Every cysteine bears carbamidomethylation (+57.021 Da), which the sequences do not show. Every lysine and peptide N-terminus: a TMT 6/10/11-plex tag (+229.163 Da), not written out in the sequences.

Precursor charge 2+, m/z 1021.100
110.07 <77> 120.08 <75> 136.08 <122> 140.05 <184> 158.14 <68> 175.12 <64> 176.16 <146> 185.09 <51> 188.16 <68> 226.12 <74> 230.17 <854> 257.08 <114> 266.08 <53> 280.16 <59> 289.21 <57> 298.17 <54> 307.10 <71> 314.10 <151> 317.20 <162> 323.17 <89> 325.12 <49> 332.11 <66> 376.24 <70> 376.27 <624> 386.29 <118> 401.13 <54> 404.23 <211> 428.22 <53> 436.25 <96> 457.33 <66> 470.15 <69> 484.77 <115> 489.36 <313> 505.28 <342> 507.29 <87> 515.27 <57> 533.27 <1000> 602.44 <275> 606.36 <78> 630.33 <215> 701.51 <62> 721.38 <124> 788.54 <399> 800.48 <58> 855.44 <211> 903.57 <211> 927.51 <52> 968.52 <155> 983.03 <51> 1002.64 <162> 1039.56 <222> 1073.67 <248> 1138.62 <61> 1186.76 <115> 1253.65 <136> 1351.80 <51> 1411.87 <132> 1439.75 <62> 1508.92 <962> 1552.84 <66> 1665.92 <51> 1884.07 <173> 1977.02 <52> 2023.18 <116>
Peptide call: SSEPPQIAVDSVLLK, confident, 99%
Modifications: only the fixed ones; Elemental formula: C86[13C]8H159N19[15N]2O28; Explained intensity: 75%; Source protein: deoxyhypusine synthase (NEMVEDRAFT_v1g172583, A7SNR4); Measured neutral mass: 2040.185 Da; Order taken from the database: P5-Q6
Assigned peaks:
110.07 <77> [?] 120.08 <75> [?] 136.08 <122> [?] 140.05 <184> [?] 158.14 <68> [?] 175.12 <64> [?] 176.16 <146> [?] 185.09 <51> [?] 188.16 <68> [?] 226.12 <74> [int PQ] 230.17 <854> [whole tag] 257.08 <114> [?] 266.08 <53> [?] 280.16 <59> [?] 289.21 <57> [a1] 298.17 <54> [?] 307.10 <71> [?] 314.10 <151> [?] 317.20 <162> [b1] 323.17 <89> [int PPQ] 325.12 <49> [?] 332.11 <66> [?] 376.24 <70> [a2] 376.27 <624> [y1] 386.29 <118> [?] 401.13 <54> [?] 404.23 <211> [b2] 428.22 <53> [?] 436.25 <96> [int PPQI] 457.33 <66> [?] 470.15 <69> [?] 484.77 <115> [?] 489.36 <313> [y2] 505.28 <342> [a3] 507.29 <87> [int PPQIA] 515.27 <57> [b3-H2O] 533.27 <1000> [b3] 602.44 <275> [y3] 606.36 <78> [int PPQIAV] 630.33 <215> [b4] 701.51 <62> [y4] 721.38 <124> [?] 788.54 <399> [y5] 800.48 <58> [?] 855.44 <211> [b6] 903.57 <211> [y6] 927.51 <52> [?] 968.52 <155> [b7] 983.03 <51> [?] 1002.64 <162> [y7] 1039.56 <222> [b8] 1073.67 <248> [y8] 1138.62 <61> [b9] 1186.76 <115> [y9] 1253.65 <136> [b10] 1351.80 <51> [?] 1411.87 <132> [y11] 1439.75 <62> [b12] 1508.92 <962> [y12] 1552.84 <66> [b13] 1665.92 <51> [b14] 1884.07 <173> [?] 1977.02 <52> [?] 2023.18 <116> [?]

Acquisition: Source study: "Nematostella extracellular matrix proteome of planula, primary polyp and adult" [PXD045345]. The sample derives from Nematostella vectensis. Digestion protease: trypsin. Mass spectrometer: Q Exactive.